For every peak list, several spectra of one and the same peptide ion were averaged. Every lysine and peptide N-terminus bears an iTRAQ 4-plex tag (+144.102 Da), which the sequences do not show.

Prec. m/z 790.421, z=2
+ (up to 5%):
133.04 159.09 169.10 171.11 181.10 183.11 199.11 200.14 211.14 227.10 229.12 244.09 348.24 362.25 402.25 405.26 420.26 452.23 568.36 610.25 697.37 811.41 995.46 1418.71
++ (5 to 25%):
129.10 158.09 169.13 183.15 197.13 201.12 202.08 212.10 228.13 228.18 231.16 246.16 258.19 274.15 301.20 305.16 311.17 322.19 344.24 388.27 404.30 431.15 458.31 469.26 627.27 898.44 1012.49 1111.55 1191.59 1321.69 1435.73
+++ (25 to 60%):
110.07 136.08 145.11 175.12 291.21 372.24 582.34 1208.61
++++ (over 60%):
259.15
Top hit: NLPVNSNDLFFR
How sure: 0.99
Modifications: only the fixed ones
Molecular formula: C69[13C]3H110N19[15N]O20
Monoisotopic mass: 1578.8276 Da
Share of listed intensity explained: 63%
Cleavages seen: 10 of 11
Annotated peaks: 175.12: y1 | 322.19: y2 | 469.26: y3 | 582.34: y4 | 697.37: y5 | 811.41: y6 | 898.44: y7 | 1012.49: y8 | 1208.61: y10 | 1321.69: y11 | 259.15: b1 | 372.24: b2 | 568.36: b4 | 158.09: y1-17 | 305.16: y2-17 | 452.23: y3-17 | 995.46: y8-17 | 1191.59: y10-17 | 231.16: a1 | 344.24: a2 | 169.13: internal PV-28 | 183.15: internal LP-28 | 197.13: internal PV | 201.12: internal DL-28 | 202.08: internal NS | 211.14: internal LP | 229.12: internal DL | 311.17: internal PVN | 431.15: internal NSND | 627.27: internal PVNSND | 145.11: whole tag

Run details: In terms of species, the sample is from Plasmodium falciparum. MS2 fragmentation method: HCD.